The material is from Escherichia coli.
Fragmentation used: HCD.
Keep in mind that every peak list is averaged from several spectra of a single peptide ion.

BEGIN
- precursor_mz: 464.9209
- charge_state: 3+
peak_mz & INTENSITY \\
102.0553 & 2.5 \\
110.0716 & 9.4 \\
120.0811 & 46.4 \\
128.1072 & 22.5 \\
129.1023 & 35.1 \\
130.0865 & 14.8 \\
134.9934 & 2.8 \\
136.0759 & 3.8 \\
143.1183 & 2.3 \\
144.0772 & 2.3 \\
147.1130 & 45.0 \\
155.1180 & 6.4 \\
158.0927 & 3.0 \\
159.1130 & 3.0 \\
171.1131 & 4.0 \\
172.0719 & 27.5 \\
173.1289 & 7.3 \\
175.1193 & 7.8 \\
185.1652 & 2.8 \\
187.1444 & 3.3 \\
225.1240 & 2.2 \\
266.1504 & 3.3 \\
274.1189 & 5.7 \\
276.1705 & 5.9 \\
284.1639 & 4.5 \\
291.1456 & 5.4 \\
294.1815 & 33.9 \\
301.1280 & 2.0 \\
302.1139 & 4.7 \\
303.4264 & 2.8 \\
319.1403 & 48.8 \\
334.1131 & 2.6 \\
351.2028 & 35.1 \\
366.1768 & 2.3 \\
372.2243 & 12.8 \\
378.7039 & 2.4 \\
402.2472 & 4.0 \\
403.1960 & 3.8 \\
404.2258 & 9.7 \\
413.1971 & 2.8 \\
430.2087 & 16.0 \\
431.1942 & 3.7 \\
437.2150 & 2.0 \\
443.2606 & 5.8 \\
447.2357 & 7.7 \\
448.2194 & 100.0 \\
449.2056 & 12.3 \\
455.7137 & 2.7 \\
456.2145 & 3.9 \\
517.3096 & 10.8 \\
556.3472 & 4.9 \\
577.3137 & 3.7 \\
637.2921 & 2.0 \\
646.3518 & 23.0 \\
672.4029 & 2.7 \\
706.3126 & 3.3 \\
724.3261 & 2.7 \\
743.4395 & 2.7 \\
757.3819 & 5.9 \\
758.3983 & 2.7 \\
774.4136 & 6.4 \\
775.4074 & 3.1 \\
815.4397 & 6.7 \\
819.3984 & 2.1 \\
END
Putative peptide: EVHAAESLLAPGAK (prob. 0.99)
Mods: none
Calculated monoisotopic mass: 1391.7409 Da
Cleavages seen: 8 of 13
Stretches of unproven order: E1-H3, A5-E6, P11-A13
Marked peaks:
147.1130,y1
129.1023,y1-H2O
130.0865,y1-NH3
372.2243,y4
110.0716,imm(H)
443.2606,y5
556.3472,y6
706.3126,b7-H2O
724.3261,b7
102.0553,a1
366.1768,b3
819.3984,b8-H2O
437.2150,b4
637.2921,b6